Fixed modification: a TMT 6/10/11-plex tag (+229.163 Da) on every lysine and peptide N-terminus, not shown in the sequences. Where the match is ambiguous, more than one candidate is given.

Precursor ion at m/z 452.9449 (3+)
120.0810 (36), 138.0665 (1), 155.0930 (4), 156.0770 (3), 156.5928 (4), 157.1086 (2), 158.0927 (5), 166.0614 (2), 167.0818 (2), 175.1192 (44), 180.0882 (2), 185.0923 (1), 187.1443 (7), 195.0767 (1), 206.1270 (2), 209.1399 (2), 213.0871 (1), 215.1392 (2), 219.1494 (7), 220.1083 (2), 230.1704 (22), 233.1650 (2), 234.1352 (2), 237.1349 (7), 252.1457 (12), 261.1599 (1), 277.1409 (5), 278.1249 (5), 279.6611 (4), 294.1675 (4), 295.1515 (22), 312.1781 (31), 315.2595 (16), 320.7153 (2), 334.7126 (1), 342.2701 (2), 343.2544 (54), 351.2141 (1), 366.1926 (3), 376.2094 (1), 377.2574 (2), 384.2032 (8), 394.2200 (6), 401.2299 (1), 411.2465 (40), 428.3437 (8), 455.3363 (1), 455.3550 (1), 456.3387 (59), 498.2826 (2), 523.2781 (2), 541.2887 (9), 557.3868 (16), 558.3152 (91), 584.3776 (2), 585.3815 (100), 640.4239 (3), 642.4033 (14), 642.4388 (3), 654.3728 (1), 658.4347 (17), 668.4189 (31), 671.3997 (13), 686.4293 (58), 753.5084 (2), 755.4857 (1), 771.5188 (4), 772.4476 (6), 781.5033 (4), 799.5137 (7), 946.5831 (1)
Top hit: LLETIFVHR
Match confidence: firm
Could also be: none in contention
Modified residues: only the fixed ones; Chemical formula: C61[13C]4H106N15[15N]O15; Precursor error: +0.0 ppm; Intensity explained: 89%; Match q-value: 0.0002; Species: Drosophila melanogaster; Residues whose order the peaks leave open: none
Assignments:
y1 175.1192
y2 312.1781
y2^2 156.5928
y3 411.2465
y3^2 206.1270
y4 558.3152
y4^2 279.6611
y5 671.3997
y6 772.4476
b1 343.2544
b2 456.3387
b3 585.3815
b4 686.4293
b5 799.5137
b6 946.5831
y1-18 157.1086
y1-17 158.0927
y2-18 294.1675
y2-17 295.1515
y3-17 394.2200
y4-17 541.2887
y5-17 654.3728
b4-18 668.4189
b5-18 781.5033
a1 315.2595
a2 428.3437
a3 557.3868
a4 658.4347
a5 771.5188
internal TI-28 187.1443
internal VH-28 209.1399
internal TI 215.1392
internal IF-28 233.1650
internal VH 237.1349
internal IF 261.1599
internal FVH 384.2032
F immonium 120.0810
whole tag 230.1704

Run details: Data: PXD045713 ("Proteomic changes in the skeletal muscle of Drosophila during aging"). Biological source: Drosophila melanogaster. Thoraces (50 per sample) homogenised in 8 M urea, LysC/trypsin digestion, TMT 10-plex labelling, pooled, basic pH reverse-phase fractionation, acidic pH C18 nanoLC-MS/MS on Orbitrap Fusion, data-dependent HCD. Sample conditions: run type: fraction series; strain: w1118; material: thorax (skeletal muscle), male; mixed conditions: age 1 week and 8 weeks; fraction: 15. The enzyme used for digestion was trypsin. Spectra from Orbitrap Fusion, fragmentation method HCD.